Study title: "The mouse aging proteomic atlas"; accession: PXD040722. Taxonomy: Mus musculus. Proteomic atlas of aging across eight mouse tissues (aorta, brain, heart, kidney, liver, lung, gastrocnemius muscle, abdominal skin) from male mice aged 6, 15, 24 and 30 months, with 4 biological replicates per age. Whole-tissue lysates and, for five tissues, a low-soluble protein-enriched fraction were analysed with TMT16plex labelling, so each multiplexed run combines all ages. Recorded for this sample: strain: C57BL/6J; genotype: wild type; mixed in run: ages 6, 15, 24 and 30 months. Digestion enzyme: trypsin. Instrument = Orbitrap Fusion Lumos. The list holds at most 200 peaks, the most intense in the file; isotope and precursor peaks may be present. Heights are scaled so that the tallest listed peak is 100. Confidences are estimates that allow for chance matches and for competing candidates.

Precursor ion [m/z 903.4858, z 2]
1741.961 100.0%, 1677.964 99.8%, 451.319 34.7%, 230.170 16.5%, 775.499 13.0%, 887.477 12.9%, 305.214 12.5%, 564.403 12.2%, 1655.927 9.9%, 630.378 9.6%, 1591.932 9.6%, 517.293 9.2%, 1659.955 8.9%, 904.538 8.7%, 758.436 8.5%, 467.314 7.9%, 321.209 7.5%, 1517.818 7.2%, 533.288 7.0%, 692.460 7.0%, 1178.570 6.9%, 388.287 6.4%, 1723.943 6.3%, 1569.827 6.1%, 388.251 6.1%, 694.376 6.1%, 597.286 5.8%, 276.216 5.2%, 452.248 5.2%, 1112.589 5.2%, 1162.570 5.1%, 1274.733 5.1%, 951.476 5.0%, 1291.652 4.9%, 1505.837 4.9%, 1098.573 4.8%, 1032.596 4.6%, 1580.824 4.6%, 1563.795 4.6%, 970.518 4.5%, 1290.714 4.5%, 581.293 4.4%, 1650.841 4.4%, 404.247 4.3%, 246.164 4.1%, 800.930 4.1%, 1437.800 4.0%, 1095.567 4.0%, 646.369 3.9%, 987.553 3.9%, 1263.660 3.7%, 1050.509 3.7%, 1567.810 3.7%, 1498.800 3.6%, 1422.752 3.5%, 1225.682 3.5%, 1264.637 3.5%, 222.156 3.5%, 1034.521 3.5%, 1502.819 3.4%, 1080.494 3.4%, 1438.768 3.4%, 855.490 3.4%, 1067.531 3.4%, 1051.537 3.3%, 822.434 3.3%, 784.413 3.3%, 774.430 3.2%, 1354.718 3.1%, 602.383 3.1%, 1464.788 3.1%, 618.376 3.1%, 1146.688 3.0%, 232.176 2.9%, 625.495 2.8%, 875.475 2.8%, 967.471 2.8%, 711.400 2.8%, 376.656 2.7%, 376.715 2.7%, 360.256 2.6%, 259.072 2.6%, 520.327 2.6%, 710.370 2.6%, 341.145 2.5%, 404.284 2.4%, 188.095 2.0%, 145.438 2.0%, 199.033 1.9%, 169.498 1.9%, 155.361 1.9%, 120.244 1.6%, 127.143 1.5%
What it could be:
#1 [TMTpro]-M[Oxidation]ELQEM[Dioxidation]QLK[TMTpro], 0.40
Identified fragments:
intact tag 305.214
y1 451.319
b1 452.248
b2-CH4SO 517.293
y2 564.403
b2 581.293
b3-CH4SO 630.378
y3 692.460
b3 694.376
b4-CH4SO 758.436
b4 822.434
y4 855.490
b5-CH4SO 887.477
b5 951.476
b6-CH4SO 1050.509
y6-NH3 1095.567
y6 1112.589
b7-CH4SO 1178.570
y7 1225.682
b8-CH4SO 1291.652
y8 1354.718